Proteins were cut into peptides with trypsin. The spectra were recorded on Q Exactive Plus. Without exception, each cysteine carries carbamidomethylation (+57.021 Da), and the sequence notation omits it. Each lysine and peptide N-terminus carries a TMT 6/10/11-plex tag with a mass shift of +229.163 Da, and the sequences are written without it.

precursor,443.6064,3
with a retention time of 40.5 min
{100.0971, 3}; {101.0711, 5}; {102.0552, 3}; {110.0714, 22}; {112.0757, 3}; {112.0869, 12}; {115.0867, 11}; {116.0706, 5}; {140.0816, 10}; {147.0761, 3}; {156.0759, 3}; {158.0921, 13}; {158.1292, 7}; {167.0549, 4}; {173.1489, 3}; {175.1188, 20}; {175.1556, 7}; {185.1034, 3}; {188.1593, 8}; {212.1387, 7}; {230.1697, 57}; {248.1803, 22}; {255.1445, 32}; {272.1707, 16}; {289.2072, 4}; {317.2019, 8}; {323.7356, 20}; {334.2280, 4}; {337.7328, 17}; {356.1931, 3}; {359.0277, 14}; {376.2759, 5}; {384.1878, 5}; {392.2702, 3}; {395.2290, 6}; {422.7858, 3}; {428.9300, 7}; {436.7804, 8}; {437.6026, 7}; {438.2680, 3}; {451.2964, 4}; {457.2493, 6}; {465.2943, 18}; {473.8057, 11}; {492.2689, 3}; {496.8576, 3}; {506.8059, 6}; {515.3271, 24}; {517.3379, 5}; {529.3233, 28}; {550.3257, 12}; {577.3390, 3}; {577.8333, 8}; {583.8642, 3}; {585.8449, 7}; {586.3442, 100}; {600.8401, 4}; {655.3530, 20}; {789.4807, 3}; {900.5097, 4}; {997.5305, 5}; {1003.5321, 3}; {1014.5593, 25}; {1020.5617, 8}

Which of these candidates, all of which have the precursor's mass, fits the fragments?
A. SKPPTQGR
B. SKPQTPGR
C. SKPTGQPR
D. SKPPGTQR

SKPTGQPR (C). Matching the b and y ions to the spectrum gives 5 for A, 5 for B, 10 for C and 5 for D.

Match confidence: 99%
Annotation: tag ion = 230.1697 | y2-NH3 = 255.1445 | b6²⁺ = 529.3233 | y1 = 175.1188 | y6 = 655.3530 | b5²⁺ = 465.2943 | b2²⁺ = 337.7328 | y2 = 272.1707 | y1-NH3 = 158.0921 | imm R-NH3 = 112.0869 | b1 = 317.2019 | b4²⁺ = 436.7804 | precursor-H2O³⁺ = 437.6026 | y7²⁺ = 506.8059 | y4 = 457.2493 | imm Q = 101.0711 | PTGQ internal = 384.1878 | a1 = 289.2072